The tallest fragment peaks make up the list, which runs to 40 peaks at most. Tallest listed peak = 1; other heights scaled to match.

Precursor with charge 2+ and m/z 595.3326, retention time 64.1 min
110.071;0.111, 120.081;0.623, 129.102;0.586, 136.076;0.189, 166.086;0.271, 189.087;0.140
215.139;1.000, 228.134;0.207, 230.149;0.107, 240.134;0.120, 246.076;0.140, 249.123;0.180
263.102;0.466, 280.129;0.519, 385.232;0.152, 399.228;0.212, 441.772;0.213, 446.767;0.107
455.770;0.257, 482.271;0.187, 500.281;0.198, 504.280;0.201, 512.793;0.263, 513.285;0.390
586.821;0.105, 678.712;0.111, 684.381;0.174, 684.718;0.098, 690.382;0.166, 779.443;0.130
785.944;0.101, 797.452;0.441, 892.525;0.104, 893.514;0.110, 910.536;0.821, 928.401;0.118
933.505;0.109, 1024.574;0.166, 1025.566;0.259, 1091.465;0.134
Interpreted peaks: 166.086 -> y(1), 280.129 -> y(2), 690.382 -> y(6), 933.505 -> y(8), 500.281 -> b(4), 797.452 -> b(7), 399.228 -> b(7)++, 910.536 -> b(8), 455.770 -> b(8)++, 1024.574 -> b(9), 512.793 -> b(9)++, 263.102 -> y(2)-NH3, 240.134 -> b(2)-NH3, 482.271 -> b(4)-H2O, 779.443 -> b(7)-H2O, 892.525 -> b(8)-H2O, 893.514 -> b(8)-NH3, 446.767 -> b(8)-H2O++, 504.280 -> b(9)-NH3++, 586.821 -> precursor-NH3++, 228.134 -> int LN, 120.081 -> immonium F
Possible sequences:
1) KQKDPSLLNF, probability 0.99
Molecular formula: C54H88N14O16
Calculated mass: 1188.6503 Da
Matched intensity: 58%
Bonds covered: 5 of 9
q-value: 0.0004
Taxon: Homo sapiens
Neutral mass: 1188.651 Da
Residues whose order the peaks leave open: K1-Q2, K3-D4, P5-L7

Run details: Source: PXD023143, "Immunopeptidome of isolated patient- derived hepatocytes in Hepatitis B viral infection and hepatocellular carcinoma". Source organism: Homo sapiens. A protease was not used on the sample before the peptides were measured. MS/MS on Orbitrap Fusion Lumos, fragmentation by HCD.